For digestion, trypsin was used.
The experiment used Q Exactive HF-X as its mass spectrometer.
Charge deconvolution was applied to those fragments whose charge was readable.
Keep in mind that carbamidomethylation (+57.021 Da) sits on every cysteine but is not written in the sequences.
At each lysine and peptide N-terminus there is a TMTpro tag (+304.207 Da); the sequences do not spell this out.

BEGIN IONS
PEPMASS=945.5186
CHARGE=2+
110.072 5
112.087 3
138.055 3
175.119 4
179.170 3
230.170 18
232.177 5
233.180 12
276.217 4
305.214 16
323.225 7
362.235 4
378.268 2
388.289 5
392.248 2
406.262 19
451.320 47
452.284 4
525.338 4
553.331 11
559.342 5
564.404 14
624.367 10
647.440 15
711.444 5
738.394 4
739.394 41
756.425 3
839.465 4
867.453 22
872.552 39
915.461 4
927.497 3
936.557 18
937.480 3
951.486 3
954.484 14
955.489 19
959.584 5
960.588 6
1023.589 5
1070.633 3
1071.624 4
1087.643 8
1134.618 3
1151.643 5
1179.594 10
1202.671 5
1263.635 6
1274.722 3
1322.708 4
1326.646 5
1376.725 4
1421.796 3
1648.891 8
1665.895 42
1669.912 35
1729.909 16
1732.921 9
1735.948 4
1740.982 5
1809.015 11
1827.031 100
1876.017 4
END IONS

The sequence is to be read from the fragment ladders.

The 2+ precursor at m/z 945.5186 corresponds to a neutral mass of 1889.023 Da.

Reading the y ions from the C-terminus, with water plus a proton (19.018) as the start:
y1 451.320: +432.302 = K(+304.21)
y2 564.404: +113.084 = L/I
y3 711.444: +147.040 = M(+15.99)
y5 936.557: +225.113 = possibly P + Q
y6 1023.589: +87.032 = S
y7 1151.643: +128.054 = Q
Last y ion to whole peptide (MH+): 738.39 = a gap, left open

b-ion series, N-terminus onward, starting at 1.007 (a proton):
b1 406.262: +405.255 = T with the terminal +304.21
b2 553.331: +147.069 = F
b3 624.367: +71.036 = A
b4 739.394: +115.027 = D
b5 867.453: +128.059 = Q
b6 954.484: +87.031 = S
b8 1179.594: +225.110 = possibly P + Q
MH+ - H2O - last b ion: 692.43 = a gap, left open

Combined: TFADQS[225.110]M[Oxidation]LK. These steps give only the mass of each gap. Read L as L or I.

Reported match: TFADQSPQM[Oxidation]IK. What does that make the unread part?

PQ weighs 225.111, for the gap of 225.110.
Calculated mass 1889.021 Da; observed 1889.023 Da.

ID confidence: very high
Fragment assignments: 451.32 = y1, 564.40 = y2, 711.44 = y3, 936.56 = y5, 1023.59 = y6, 1151.64 = y7, 406.26 = b1, 553.33 = b2, 624.37 = b3, 739.39 = b4, 867.45 = b5, 954.48 = b6, 1179.59 = b8, 647.44 = y3-CH4SO, 872.55 = y5-CH4SO, 959.58 = y6-CH4SO, 1087.64 = y7-CH4SO, 1134.62 = y7-NH3, 1202.67 = y8-CH4SO, 378.27 = a1, 525.34 = a2, 305.21 = tag ion, 960.59 = y6-CH4SO M+1